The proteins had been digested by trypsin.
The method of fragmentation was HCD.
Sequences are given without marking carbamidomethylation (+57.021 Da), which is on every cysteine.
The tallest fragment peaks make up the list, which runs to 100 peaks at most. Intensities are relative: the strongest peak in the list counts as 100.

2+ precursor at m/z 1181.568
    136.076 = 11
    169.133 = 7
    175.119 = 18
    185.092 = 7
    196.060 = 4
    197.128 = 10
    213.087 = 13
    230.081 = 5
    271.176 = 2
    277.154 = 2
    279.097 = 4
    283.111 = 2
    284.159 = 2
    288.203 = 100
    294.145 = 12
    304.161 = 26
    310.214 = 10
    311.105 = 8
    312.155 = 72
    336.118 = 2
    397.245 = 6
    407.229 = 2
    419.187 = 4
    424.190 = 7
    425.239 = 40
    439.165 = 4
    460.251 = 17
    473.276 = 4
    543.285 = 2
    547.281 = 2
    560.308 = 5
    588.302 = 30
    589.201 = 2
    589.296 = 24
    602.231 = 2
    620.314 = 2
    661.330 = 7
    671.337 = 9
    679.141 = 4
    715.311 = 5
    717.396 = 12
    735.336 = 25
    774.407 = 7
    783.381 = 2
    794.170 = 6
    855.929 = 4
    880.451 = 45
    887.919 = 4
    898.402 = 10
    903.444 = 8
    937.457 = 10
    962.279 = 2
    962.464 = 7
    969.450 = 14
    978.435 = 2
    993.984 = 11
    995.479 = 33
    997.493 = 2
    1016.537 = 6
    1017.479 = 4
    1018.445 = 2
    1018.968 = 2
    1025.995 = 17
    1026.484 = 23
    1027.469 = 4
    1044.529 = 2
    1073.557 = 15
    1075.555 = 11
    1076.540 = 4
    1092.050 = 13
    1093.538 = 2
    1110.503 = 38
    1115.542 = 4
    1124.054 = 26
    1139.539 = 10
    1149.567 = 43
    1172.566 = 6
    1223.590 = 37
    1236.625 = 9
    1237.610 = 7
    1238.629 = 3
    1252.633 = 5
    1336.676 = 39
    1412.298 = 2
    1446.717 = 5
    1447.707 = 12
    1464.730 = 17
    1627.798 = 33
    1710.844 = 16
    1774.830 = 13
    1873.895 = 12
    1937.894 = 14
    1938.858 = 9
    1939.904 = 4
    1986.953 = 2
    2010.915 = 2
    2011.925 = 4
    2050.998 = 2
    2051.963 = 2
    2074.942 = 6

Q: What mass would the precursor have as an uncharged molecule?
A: It is 2361.121 Da, since (m/z − 1.00728) × 2 gives that value.

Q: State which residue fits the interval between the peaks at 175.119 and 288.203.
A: They sit 113.084 apart, and that matches leucine or isoleucine (L/I) (residue mass 113.084).

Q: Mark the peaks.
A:
ion	m/z
y2	288.203
b3	312.155
y7	880.451
p-CH4SO++	1149.567
b4	425.239
y11	1336.676
y9	1110.503
y10	1223.590
y8	995.479
y13	1627.798
b5	588.302
y18++	1124.054
b6	735.336
y5	589.296
y1	175.119
y12	1464.730
y4	460.251
y16++	1025.995
y15++	969.450
y15	1937.894
y18-CH4SO++	1092.050
b2	213.087
y14	1774.830
b3-H2O	294.145
y15-CH4SO	1873.895
y12-NH3	1447.707
imm. Y	136.076
internal PV	197.128
b9	1139.539
y15-CH4SO++	937.457
b7	898.402
internal PVL	310.214
b6-CH4SO	671.337
internal YM(+15.99)	311.105
internal PV-CO	169.133
internal LYM(+15.99)	424.190
a2	185.092
b8-CH4SO	962.464
b17	2074.942
a4	397.245
p-H2O++	1172.566
a5	560.308
b10	1252.633
y12-H2O	1446.717
y18-NH3++	1115.542
internal DY	279.097
internal M(+15.99)YQ	439.165
y14++	887.919
y16-NH3++	1017.479
internal PVLY	473.276
b4-H2O	407.229
internal LY	277.154
internal PVLYM(+15.99)	620.314
a3	284.159
internal YM(+15.99)YQ	602.231
y2-NH3	271.176
internal YM(+15.99)-CO	283.111

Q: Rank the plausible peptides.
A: DPVLYM(+15.99)YQLLDDYKEGDLR
Confidence: 0.99